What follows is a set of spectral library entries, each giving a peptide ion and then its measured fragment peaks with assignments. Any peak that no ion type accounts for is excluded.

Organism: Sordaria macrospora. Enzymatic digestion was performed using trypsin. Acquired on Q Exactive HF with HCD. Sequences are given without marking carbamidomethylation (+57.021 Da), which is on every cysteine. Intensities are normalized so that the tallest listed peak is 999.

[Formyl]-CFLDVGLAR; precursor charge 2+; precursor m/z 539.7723
	120.081;999 (F immonium)
	630.359;534 (y(6))
	416.262;333 (y(4))
	515.331;328 (y(5))
	336.102;250 (b(2))
	743.443;181 (y(7))
	175.120;117 (y(1))
	86.097;108 (L/I immonium)
	308.106;93 (a(2))
	189.033;75 (b(1))
	246.157;54 (y(2))
	449.187;44 (b(3))
	229.129;41 (y(2)-NH3)
	359.242;36 (y(3))
	376.188;34 (internal FLD)
	385.206;28 (internal LDVG)
	272.124;18 (internal DVG)
	158.093;17 (y(1)-NH3)
	399.235;17 (y(4)-NH3)
	546.206;16 (b(4)-H2O)
	171.113;15 (internal GL)
	161.038;14 (a(1))
	564.209;14 (b(4))
	185.129;11 (internal LA)
Conf.: strong

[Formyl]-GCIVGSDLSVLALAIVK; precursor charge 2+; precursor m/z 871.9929
	246.055;999 (b(2))
	359.138;967 (b(3))
	1285.773;585 (y(13))
	331.144;279 (a(3))
	458.207;268 (b(4))
	1384.861;182 (y(14))
	913.611;171 (y(9))
	218.060;171 (a(2))
	515.226;151 (b(5))
	1228.734;138 (y(12))
	727.508;127 (y(7))
	614.421;124 (y(6))
	147.112;112 (y(1))
	430.300;112 (y(4))
	543.388;109 (y(5))
	246.182;105 (y(2))
	1141.722;96 (y(11))
	1026.690;47 (y(10))
	826.572;46 (y(8))
	359.269;44 (y(3))
	369.250;43 (internal LALA)
	130.086;32 (y(1)-NH3)
	717.289;27 (b(7))
	185.128;26 (internal LA)
Conf.: strong